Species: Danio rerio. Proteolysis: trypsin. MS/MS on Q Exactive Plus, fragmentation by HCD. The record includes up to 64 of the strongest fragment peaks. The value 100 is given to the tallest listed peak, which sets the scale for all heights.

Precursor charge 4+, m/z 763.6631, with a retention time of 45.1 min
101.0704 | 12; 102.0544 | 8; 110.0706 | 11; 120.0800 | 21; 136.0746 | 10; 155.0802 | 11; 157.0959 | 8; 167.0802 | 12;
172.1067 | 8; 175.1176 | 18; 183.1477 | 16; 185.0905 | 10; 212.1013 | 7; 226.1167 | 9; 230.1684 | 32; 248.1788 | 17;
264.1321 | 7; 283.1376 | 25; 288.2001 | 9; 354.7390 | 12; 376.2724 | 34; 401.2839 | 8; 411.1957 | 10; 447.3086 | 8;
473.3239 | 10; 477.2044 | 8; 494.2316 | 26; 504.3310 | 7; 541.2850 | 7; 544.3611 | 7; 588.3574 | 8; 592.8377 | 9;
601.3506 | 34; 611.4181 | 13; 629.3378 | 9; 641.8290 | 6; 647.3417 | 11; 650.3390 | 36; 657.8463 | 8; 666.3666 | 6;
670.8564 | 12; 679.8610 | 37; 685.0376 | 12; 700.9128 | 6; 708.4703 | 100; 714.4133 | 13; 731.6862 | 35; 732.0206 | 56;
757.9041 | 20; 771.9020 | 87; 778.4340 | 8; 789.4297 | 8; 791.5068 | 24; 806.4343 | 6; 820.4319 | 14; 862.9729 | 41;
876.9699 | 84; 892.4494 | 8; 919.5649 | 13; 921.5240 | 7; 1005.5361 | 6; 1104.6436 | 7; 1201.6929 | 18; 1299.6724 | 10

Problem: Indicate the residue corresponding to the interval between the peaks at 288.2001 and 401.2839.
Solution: The gap comes to 113.0838. The residue that fits is leucine or isoleucine (L/I), residue mass 113.0841.

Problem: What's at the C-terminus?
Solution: It is arginine (R).

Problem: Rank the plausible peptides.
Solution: (+229.16)-STFGRPPPSTTPSPLPGQQT(+79.97)PPLLLR - 99%

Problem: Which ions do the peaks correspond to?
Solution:
175.1176 y1
288.2001 y2
401.2839 y3
611.4181 y5
708.4703 y6
354.7390 y6 2+
1299.6724 y11
650.3390 y11 2+
778.4340 b5
629.3378 b10 2+
679.8610 b11 2+
771.9020 b13 2+
820.4319 b14 2+
876.9699 b15 2+
791.5068 y7-H3PO4
919.5649 y8-H3PO4
1104.6436 y10-H3PO4
1201.6929 y11-H3PO4
601.3506 y11-H3PO4 2+
641.8290 y11-NH3 2+
670.8564 b11-H2O 2+
155.0802 PG internal
157.0959 PS-CO internal
167.0802 PS-H2O internal
185.0905 PS internal
283.1376 PGQ internal
411.1957 PGQQ internal
101.0704 Q immonium
120.0800 F immonium
230.1684 tag ion

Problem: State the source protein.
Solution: Rho GTPase-activating protein 12b isoform X1 (arhgap12b, A0AC58GV37), residues 113 to 138.